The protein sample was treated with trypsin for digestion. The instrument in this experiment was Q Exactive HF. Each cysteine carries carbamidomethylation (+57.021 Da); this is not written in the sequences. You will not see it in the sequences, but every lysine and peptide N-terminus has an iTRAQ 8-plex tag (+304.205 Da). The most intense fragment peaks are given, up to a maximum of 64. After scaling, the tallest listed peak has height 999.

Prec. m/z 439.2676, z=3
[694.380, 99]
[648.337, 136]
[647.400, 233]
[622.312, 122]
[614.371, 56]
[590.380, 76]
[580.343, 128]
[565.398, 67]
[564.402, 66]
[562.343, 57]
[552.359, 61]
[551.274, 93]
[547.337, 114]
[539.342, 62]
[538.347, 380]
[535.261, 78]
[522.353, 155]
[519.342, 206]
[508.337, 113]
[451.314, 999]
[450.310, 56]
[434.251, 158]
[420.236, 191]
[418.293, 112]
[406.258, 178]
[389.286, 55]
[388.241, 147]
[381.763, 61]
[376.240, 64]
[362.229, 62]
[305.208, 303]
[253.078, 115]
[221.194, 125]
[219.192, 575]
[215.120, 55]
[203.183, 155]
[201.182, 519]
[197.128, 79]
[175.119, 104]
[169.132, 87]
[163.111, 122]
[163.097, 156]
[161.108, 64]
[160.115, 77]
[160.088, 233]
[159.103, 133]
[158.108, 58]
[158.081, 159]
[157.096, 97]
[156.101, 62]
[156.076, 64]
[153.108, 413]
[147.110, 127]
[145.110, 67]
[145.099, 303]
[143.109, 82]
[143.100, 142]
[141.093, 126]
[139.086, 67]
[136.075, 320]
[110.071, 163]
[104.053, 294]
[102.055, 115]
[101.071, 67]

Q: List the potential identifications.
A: {"TLAGMSK": "99%"}

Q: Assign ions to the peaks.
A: 451.314 y1 | 538.347 y2 | 406.258 b1 | 519.342 b2 | 590.380 b3 | 647.400 b4 | 104.053 immonium M | 305.208 tag ion

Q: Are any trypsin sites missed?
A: Zero missed sites.

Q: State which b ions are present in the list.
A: b1, b2, b3 and b4.

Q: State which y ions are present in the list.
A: y1 and y2.